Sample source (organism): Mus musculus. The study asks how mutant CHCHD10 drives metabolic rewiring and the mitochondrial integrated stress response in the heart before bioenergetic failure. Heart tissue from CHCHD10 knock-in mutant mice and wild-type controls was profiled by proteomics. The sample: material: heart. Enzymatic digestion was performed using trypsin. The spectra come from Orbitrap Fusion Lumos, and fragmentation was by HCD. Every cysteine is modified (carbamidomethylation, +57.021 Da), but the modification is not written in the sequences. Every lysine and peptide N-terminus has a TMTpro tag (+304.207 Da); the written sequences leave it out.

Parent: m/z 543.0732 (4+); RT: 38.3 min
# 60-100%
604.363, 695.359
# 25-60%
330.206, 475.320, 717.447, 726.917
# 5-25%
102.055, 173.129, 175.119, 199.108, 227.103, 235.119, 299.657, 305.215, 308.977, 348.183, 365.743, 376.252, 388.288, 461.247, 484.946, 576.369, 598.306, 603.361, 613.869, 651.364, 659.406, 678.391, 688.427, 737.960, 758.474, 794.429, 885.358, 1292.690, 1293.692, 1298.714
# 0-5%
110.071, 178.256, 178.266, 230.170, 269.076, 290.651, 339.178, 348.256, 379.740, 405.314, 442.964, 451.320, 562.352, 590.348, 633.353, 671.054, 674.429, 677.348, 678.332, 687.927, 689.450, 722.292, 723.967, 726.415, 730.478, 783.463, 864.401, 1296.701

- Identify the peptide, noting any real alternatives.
  AVEIPEKVPHSQAR, probability 0.99

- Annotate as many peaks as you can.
  604.363 = b3, 695.359 = y6, 726.917 = y10++, 475.320 = b2, 717.447 = b4, 376.252 = b1, 461.247 = y4, 688.427 = b7++, 659.406 = int PEK, 348.183 = y6++, 598.306 = y5, 305.215 = tag ion, 758.474 = int PEKV, 737.960 = b8++, 484.946 = y10+++, 235.119 = int PH, 299.657 = y5++, 227.103 = int PE, 576.369 = a3, 613.869 = y8++, 102.055 = E immonium, 794.429 = y7, 199.108 = int PE-CO, 678.391 = y9++, 175.119 = y1, 678.332 = y6-NH3, 562.352 = int EK, 339.178 = y6-H2O++, 783.463 = y11++, 110.071 = H immonium, 290.651 = y5-H2O++, 689.450 = a4, 348.256 = a1, 677.348 = y6-H2O

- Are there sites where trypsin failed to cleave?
  Yes, 1: after K7.

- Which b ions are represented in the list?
  b1, b2, b3, b4, b7 and b8.

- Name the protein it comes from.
  sn-1-specific diacylglycerol lipase ABHD11 (Abhd11, Q8K4F5), residues 178 to 191.

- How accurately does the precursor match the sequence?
  By calculation the m/z is 543.0713, which means an error of +3.4 ppm.